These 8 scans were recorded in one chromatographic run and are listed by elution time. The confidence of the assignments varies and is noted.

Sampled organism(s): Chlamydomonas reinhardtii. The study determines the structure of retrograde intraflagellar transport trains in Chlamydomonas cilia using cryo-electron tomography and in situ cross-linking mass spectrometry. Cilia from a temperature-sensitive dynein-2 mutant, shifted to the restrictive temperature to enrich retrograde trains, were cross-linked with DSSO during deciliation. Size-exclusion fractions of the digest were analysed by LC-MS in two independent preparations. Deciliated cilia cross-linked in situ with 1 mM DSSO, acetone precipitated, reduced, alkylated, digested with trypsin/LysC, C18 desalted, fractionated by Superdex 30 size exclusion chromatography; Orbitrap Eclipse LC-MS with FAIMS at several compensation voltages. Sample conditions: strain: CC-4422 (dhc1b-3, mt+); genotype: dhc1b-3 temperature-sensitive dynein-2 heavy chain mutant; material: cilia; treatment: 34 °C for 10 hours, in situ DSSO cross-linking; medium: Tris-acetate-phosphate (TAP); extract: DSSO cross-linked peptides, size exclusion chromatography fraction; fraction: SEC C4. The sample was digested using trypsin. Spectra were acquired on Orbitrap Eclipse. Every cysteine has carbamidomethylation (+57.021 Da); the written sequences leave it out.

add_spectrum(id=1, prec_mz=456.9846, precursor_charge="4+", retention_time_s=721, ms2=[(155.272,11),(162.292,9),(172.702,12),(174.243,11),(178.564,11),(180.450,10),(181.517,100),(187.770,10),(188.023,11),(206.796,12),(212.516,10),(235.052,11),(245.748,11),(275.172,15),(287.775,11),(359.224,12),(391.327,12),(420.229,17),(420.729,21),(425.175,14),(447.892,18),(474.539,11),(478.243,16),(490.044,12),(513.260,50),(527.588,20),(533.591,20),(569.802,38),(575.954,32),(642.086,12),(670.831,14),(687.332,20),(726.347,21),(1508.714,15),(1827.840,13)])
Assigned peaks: 275.172: y(3); 420.229: y(8) 2+; 513.260: y(10) 2+; 569.802: y(11) 2+; 575.954: y(16) 3+; 670.831: y(13) 2+; 687.332: b(6); 726.347: y(14)-NH3 2+
Assignment: VKEQSDLADRHAAEGAK (fairly high)

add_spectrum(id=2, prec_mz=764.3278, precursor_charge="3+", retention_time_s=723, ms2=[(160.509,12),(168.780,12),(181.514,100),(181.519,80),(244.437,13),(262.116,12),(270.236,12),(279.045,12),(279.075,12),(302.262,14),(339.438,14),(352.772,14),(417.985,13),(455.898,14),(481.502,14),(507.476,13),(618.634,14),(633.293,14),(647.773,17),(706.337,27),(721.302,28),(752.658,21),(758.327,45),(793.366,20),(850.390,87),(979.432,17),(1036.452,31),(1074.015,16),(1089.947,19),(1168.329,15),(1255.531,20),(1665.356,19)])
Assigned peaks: 647.773: b(16)-H2O 2+; 706.337: y(8); 721.302: b(17) 2+; 758.327: precursor-H2O 3+; 793.366: y(9); 850.390: y(10); 979.432: y(11); 1036.452: y(12); 1255.531: b(15)
Assignment: LNGGSHSAGSAGDGSGEGSGSASGEAK (low)

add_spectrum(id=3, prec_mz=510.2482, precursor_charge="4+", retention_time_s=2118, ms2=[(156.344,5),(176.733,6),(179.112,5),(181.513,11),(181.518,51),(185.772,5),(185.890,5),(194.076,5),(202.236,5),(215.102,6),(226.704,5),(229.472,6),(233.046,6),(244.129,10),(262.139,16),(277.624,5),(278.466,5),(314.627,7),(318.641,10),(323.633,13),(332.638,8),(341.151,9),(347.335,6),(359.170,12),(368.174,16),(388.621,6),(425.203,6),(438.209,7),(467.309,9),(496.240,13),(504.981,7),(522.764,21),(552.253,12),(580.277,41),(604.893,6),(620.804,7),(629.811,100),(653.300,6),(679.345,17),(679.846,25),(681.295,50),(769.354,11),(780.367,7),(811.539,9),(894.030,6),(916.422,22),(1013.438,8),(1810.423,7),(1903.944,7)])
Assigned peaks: 215.102: internal VD; 244.129: y(2)-H2O; 262.139: y(2); 332.638: b(7)-NH3 2+; 341.151: b(7) 2+; 425.203: y(3); 438.209: b(5); 496.240: y(4); 522.764: y(8) 2+; 552.253: b(6); 580.277: y(9) 2+; 620.804: y(10)-H2O 2+; 629.811: y(10) 2+; 653.300: a(7); 679.345: y(11) 2+; 679.846: y(11) 2+ M+1; 681.295: b(7); 769.354: y(6); 780.367: b(8); 916.422: y(7)
Assignment: GTHAANEVVDKFCLAYDK (high)

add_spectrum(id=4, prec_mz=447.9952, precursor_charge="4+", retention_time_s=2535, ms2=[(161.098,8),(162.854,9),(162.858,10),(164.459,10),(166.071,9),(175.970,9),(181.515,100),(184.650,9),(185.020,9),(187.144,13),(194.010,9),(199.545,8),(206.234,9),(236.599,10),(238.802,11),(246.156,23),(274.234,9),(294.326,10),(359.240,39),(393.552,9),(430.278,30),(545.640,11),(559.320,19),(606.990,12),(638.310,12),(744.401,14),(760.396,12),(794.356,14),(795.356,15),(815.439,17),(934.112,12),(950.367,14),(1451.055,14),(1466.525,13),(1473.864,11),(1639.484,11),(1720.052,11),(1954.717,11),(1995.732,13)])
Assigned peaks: 246.156: y(2); 359.240: y(3); 430.278: y(4); 559.320: y(5); 744.401: y(7); 760.396: b(8); 815.439: y(8)
Assignment: VKFGDAAATLAGQEAIAR (fairly high)

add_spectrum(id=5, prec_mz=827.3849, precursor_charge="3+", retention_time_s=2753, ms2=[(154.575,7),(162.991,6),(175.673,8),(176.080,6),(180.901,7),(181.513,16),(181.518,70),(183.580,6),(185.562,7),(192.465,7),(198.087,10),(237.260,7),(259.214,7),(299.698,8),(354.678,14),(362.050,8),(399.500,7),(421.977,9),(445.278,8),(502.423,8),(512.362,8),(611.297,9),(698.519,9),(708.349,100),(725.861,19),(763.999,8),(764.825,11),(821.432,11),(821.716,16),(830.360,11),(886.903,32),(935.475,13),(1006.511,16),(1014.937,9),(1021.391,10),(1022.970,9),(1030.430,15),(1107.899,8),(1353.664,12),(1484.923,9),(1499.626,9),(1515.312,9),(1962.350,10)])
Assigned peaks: 198.087: b(3)-H2O; 354.678: y(6) 2+; 611.297: y(5); 708.349: y(6); 725.861: y(13) 2+; 764.825: b(15)-NH3 2+; 821.432: y(7); 821.716: precursor-NH3 3+; 830.360: b(16) 2+; 886.903: b(17) 2+; 935.475: y(8); 1006.511: y(9); 1030.430: b(10); 1353.664: y(12)
Assignment: GSAASNYNHQPPSYANIPASFMR (fairly high)

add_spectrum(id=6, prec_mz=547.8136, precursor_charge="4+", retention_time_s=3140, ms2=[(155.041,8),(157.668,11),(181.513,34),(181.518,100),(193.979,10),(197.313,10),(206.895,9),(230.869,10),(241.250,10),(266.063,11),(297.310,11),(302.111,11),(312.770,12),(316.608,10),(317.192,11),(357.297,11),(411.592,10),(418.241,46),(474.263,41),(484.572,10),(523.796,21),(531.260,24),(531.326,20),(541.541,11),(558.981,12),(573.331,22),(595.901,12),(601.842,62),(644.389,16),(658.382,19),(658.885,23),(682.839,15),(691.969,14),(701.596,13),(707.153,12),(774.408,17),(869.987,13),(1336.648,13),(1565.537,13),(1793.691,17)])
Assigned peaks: 317.192: y(3); 418.241: y(4); 474.263: b(8) 2+; 523.796: b(9) 2+; 531.326: y(5); 573.331: b(10) 2+; 601.842: b(11) 2+; 658.382: b(12) 2+; 658.885: b(12) 2+ M+1; 774.408: y(7)
Assignment: RVAHLNQQVVGLVDQLTAAR (fairly high)

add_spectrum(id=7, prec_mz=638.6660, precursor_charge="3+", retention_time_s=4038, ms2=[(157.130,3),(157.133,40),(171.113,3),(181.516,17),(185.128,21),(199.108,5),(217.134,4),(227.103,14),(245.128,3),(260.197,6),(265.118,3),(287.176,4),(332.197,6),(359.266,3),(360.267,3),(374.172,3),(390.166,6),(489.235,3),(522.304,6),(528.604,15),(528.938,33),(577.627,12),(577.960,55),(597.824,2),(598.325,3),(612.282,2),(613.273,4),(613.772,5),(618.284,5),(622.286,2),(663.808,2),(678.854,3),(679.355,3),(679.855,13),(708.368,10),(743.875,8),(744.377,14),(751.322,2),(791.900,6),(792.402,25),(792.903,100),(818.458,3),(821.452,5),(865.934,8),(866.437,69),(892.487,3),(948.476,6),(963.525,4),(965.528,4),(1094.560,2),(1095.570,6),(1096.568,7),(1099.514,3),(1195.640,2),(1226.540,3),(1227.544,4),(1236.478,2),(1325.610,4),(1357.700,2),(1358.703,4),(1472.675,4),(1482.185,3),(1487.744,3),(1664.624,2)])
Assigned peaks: 157.133: a(2); 185.128: b(2); 260.197: y(2); 332.197: b(3); 359.266: y(3); 678.854: y(11) 2+; 679.355: y(11) 2+ M+1; 791.900: y(13) 2+; 963.525: y(8); 1094.560: y(9)
Assignment: AIFPEYVMFGREDVLK (fairly high)

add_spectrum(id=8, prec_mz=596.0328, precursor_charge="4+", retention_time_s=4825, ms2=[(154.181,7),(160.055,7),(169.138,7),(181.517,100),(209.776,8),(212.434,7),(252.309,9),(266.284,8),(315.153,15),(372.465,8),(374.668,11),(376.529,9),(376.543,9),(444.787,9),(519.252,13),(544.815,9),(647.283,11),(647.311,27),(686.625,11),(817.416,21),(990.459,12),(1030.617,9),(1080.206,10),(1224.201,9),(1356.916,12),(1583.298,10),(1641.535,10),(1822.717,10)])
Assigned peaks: 315.153: y(6)-H2O 2+; 519.252: y(4); 647.283: b(5); 647.311: y(6); 817.416: y(8); 990.459: b(8)
Assignment: APYEWTLESVEQMGLGATENR (fairly high)